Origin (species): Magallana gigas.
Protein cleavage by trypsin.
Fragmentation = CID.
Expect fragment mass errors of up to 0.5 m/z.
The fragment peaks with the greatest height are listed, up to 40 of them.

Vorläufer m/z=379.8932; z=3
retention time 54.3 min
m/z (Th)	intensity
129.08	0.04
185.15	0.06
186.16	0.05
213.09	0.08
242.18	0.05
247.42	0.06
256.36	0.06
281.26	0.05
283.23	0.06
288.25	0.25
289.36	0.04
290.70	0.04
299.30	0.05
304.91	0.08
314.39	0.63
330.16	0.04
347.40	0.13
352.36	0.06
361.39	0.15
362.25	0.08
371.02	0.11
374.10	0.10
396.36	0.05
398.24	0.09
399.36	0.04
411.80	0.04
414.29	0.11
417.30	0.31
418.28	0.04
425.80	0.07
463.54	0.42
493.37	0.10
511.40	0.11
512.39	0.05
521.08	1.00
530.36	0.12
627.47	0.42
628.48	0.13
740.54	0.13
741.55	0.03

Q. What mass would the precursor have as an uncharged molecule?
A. Evaluating 3 × (m/z − 1.00728) gives 1136.658 Da.

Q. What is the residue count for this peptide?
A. The peptide has 10 residues.

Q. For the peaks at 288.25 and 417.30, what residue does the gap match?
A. gap=129.05; residue=glutamate (E); residue mass=129.04

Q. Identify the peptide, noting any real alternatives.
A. {"PDGKLPLEIR": 0.99}

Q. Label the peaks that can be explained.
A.
288.25: y2 +IR
417.30: y3 +E
530.36: y4 +L
627.47: y5 +P
314.39: y5++
740.54: y6 +L
371.02: y6++
463.54: y8++ +GK
521.08: y9++ +D
213.09: b2 +PD
398.24: b4 +GK
511.40: b5 +L
256.36: b5++
304.91: b6++ +P
361.39: b7++ +L
493.37: b5-H2O
352.36: b7-H2O++
185.15: a2
242.18: a3
374.10: precursor-H2O+++
418.28: y3 isotope
628.48: y5 isotope
741.55: y6 isotope

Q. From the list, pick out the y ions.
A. y2, y3, y4, y5, y6, y8 and y9.

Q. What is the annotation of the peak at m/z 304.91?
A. That peak, m/z 304.91, is b6++: the first 6 residues (PDGKLP), charge 2+.